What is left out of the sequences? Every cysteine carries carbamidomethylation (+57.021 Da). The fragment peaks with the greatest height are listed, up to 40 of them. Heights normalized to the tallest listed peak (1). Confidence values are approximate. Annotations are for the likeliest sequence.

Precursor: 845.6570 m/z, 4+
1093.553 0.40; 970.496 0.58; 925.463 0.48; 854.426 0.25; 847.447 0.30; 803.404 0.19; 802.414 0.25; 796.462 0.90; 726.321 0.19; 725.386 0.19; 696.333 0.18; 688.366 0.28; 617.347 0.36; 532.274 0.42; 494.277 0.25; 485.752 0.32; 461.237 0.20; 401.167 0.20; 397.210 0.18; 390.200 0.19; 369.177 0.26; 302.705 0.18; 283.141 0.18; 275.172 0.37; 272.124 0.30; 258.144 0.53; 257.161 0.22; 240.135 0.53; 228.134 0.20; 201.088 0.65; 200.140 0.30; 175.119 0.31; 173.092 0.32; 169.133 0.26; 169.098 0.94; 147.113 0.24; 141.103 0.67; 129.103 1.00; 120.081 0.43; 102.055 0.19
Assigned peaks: 147.113 -> y1 +K, 275.172 -> y2 +Q, 390.200 -> y3 +D, 461.237 -> y4 +A, 532.274 -> y5 +A, 688.366 -> y7 +GV, 802.414 -> y8 +N, 970.496 -> y10 +PA, 485.752 -> y10^2+, 201.088 -> b2 +AE, 272.124 -> b3 +A, 401.167 -> b4 +E, 725.386 -> b7 +KPV, 854.426 -> b8 +E, 925.463 -> b9 +A, 1093.553 -> b11 +PA, 129.103 -> y1-H2O, 257.161 -> y2-H2O, 258.144 -> y2-NH3, 173.092 -> a2, 141.103 -> int. AP-CO, 169.098 -> int. AP, 228.134 -> int. GVA, 240.135 -> int. APA, 283.141 -> int. PAN, 369.177 -> int. EAPA, 397.210 -> int. PVEA, 102.055 -> immonium E
Leading candidate: AEAEKPVEAPAPAAEEEVKS[Phospho]PGAAPANGVAADQK
Estimated probability: 90%
Modifications: phosphorylation on S20
Formula: C141H228N39O55P
Monoisotopic mass: 3378.5981 Da
Explained intensity: 73%
Bond coverage: 15 of 33
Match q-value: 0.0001
Source protein: Translation initiation factor 4B (NCU00457, Q7RXY7)
Observed mass: 3378.599 Da

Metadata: Source organism: Neurospora crassa. Proteolysis: trypsin. The spectra were recorded on Q Exactive.